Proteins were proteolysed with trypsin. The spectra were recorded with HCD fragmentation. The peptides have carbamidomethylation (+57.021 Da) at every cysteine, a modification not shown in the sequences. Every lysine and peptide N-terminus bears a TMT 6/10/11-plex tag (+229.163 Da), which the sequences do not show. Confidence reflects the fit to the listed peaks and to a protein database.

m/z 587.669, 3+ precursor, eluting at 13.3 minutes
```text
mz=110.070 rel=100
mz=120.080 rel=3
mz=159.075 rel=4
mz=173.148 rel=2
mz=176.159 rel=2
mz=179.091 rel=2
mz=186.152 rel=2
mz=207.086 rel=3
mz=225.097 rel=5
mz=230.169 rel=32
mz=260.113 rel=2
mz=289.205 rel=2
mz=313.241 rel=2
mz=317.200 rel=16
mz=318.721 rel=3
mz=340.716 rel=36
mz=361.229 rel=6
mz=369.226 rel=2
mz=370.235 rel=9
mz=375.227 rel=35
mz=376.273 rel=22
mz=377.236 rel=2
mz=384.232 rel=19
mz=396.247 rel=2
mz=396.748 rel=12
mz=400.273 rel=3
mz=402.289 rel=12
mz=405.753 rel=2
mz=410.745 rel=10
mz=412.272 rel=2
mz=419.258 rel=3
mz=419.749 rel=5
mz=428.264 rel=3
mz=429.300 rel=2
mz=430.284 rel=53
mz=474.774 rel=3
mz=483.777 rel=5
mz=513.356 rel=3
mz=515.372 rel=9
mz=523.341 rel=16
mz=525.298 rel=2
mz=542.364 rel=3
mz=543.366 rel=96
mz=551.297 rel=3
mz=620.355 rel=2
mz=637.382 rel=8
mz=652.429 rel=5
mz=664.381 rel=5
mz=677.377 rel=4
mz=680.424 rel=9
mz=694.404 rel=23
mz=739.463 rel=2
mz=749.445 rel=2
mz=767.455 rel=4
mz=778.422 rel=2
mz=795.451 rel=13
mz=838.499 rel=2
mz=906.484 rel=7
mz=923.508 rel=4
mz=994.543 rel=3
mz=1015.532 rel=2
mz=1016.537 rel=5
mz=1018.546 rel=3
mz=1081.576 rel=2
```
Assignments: {"376.273": "y1 +K", "523.341": "y2 +F", "637.382": "y3 +N", "694.404": "y4 +G", "795.451": "y5 +T", "923.508": "y6 +Q", "994.543": "y7 +A", "1081.576": "y8 +S", "317.200": "b1 +S", "430.284": "b2 +I", "543.366": "b3 +I", "680.424": "b4 +H", "340.716": "b4(2+)", "767.455": "b5 +S", "384.232": "b5(2+)", "838.499": "b6 +A", "419.749": "b6(2+)", "483.777": "b7(2+) +Q", "620.355": "y3-NH3", "677.377": "y4-NH3", "778.422": "y5-NH3", "906.484": "y6-NH3", "412.272": "b2-H2O", "749.445": "b5-H2O", "375.227": "b5-H2O(2+)", "410.745": "b6-H2O(2+)", "474.774": "b7-H2O(2+)", "525.298": "b8-H2O(2+)", "289.205": "a1", "402.289": "a2", "515.372": "a3", "652.429": "a4", "739.463": "a5", "159.075": "int(SA)", "207.086": "int(HS-H2O)", "225.097": "int(HS)", "110.070": "imm H", "120.080": "imm F", "230.169": "tag ion"}
Best hit: SIIHSAQTGNFK
Confidence: firm, 99%
Could also be: none
Mods: only the fixed ones
Formula: C73[13C]8H131N19[15N]2O22
Backbone bonds with an ion: 11 of 11
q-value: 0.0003
Measured neutral mass: 1759.985 Da
Residues the ladder does not order: none